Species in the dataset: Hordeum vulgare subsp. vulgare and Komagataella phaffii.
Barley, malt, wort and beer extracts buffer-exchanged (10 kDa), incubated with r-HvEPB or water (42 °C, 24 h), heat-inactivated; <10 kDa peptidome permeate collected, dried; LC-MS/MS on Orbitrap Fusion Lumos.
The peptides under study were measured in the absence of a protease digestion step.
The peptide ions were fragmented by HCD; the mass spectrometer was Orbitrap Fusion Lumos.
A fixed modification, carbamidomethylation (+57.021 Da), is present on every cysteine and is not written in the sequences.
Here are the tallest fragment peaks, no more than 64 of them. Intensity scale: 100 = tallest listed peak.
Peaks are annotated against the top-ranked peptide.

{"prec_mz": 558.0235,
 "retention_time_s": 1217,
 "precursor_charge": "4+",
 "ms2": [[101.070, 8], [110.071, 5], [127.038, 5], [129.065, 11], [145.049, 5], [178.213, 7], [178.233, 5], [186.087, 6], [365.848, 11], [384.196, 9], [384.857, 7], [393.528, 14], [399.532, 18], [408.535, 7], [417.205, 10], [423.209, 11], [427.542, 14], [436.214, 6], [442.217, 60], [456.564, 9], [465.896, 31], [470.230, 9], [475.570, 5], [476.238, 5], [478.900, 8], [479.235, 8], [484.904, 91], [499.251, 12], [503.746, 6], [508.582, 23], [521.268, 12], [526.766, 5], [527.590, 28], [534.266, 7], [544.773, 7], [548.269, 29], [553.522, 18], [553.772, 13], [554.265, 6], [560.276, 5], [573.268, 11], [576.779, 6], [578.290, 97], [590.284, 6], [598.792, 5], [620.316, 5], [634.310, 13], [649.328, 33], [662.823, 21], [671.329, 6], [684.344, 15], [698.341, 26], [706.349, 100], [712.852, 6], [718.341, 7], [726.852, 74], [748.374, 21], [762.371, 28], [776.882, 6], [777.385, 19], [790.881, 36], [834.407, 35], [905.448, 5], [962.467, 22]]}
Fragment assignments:
521.268: y5
578.290: y6
649.328: y7
706.349: y8
777.385: y9
834.407: y10
905.448: y11
962.467: y12
573.268: b5
548.269: b10^2
365.848: b10^3
598.792: b11^2
399.532: b11^3
634.310: b12^2
423.209: b12^3
662.823: b13^2
442.217: b13^3
698.341: b14^2
465.896: b14^3
726.852: b15^2
484.904: b15^3
762.371: b16^2
508.582: b16^3
790.881: b17^2
527.590: b17^3
560.276: y6-H2O
590.284: b11-NH3^2
718.341: b15-NH3^2
553.522: prec-H2O^4
553.772: prec-NH3^4
101.070: internal AG-CO
129.065: internal AG
186.087: internal GAG
110.071: imm H
Possible identities:
- SRAEETRAGHTAGAGAGAGTRASS | 0.90
PTMs: none | Theoretical neutral mass: 2228.0642 Da | Precursor error: +0.3 ppm | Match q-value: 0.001 | Precursor neutral mass: 2228.065 Da | Order not fixed by the main ion series: S1-E5, T6-H10, T20-S24